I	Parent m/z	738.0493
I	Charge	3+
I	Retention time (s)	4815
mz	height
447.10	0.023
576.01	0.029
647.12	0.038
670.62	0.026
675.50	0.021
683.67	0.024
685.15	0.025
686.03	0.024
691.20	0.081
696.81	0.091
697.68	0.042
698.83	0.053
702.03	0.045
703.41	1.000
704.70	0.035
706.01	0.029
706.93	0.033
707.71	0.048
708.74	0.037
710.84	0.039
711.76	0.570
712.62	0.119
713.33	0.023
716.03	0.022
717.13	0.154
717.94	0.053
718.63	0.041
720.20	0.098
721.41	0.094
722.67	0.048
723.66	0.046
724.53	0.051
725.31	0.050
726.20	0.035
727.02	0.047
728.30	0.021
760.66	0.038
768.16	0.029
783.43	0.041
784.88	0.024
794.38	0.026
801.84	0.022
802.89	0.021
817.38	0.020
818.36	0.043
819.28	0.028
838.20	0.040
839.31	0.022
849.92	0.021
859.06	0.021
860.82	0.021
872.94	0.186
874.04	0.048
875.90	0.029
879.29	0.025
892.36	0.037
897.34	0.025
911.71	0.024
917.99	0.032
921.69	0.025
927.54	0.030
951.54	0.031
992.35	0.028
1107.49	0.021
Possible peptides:
- [Carbamidomethyl]-IAIAALEVLEEENLAENADK, doubtful, 35%
Identified fragments: 951.54 (b9)

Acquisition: Experimental condition: material: liver. The digestion used trypsin. Fragmentation was carried out by CID. Fragment tolerance: 0.5 m/z.